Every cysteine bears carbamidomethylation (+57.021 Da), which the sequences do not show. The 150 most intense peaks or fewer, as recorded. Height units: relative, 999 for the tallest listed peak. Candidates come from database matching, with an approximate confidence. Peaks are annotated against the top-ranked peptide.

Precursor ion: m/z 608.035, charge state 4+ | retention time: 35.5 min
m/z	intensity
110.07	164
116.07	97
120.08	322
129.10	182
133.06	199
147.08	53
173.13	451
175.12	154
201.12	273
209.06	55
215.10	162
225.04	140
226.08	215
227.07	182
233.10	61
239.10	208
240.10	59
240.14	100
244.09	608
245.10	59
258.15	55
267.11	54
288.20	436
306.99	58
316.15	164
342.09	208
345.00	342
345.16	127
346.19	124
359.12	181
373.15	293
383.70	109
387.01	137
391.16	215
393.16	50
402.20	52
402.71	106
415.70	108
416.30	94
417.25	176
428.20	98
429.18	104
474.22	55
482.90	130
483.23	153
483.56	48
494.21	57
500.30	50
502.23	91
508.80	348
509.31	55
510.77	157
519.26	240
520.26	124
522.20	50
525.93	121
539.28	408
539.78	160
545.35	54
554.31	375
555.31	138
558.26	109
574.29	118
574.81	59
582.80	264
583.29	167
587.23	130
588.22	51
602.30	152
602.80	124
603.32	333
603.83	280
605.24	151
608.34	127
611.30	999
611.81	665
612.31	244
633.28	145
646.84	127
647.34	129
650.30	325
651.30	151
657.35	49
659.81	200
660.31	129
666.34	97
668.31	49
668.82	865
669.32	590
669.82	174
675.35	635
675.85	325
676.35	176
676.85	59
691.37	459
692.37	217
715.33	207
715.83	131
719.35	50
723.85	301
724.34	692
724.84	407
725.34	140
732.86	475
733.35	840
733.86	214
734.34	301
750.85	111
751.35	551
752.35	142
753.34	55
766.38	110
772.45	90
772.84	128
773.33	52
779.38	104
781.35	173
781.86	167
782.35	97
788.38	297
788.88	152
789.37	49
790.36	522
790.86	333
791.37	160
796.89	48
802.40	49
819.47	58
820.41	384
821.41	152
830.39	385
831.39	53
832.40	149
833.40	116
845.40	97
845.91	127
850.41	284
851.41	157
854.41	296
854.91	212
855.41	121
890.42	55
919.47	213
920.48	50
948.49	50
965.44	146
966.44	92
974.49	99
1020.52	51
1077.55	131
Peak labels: 175.12 y1 +R, 288.20 y2 +L, 417.25 y3 +E, 554.31 y4 +H, 691.37 y5 +H, 346.19 y5++, 820.41 y6 +E, 919.47 y7 +V, 1020.52 y8 +T, 510.77 y8++, 1077.55 y9 +G, 539.28 y9++, 582.80 y10++ +S, 611.30 y11++ +G, 668.82 y12++ +D, 790.36 y14++ +DQ, 890.42 y16++ +TV, 258.15 b2 +KE, 519.26 b4 +NF, 650.30 b5 +M, 751.35 b6 +T, 850.41 b7 +V, 965.44 b8 +D, 483.23 b8++, 633.28 b11++ +QDG, 802.40 y6-H2O, 602.30 y11-H2O++, 659.81 y12-H2O++, 723.85 y13-H2O++, 724.34 y13-NH3++, 781.35 y14-H2O++, 240.14 b2-H2O, 502.23 b4-NH3, 832.40 b7-H2O, 474.22 b8-H2O++, 173.13 internal TV-CO, 201.12 internal TV, 215.10 internal VD, 226.08 internal EN-H2O, 233.10 internal MT, 244.09 internal EN, 267.11 internal EH, 316.15 internal TVD, 359.12 internal DQD, 373.15 internal ENF-H2O, 391.16 internal ENF, 393.16 internal NFM, 494.21 internal NFMT, 522.20 internal ENFM, 110.07 imm. H, 120.08 imm. F, 245.10 internal EN 13C, 520.26 b4 13C, 539.78 y9++ 13C, 555.31 y4 13C, 583.29 y10++ 13C, 602.80 y11-H2O++ 13C, 611.81 y11++ 13C, 612.31 y11++ 13C2, 651.30 b5 13C, 660.31 y12-H2O++ 13C, 669.32 y12++ 13C, 669.82 y12++ 13C2, 692.37 y5 13C, 724.84 y13-NH3++ 13C, 725.34 y13-NH3++ 13C2, 752.35 b6 13C, 781.86 y14-H2O++ 13C, 790.86 y14++ 13C, 791.37 y14++ 13C2, 821.41 y6 13C, 833.40 b7-H2O 13C, 851.41 b7 13C, 920.48 y7 13C, 966.44 b8 13C
Possible identities:
#1 KENFMTVDQDGSGTVEHHELR (firm)
Chemical formula: C101H157N31O37S
Monoisotopic mass: 2428.1077 Da
Bonds covered: 18 of 20
Source protein: Grancalcin (GCA, P28676)
Organism: Homo sapiens
Observed mass: 2428.111 Da

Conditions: The sample was taken from Homo sapiens. Fragmentation: HCD.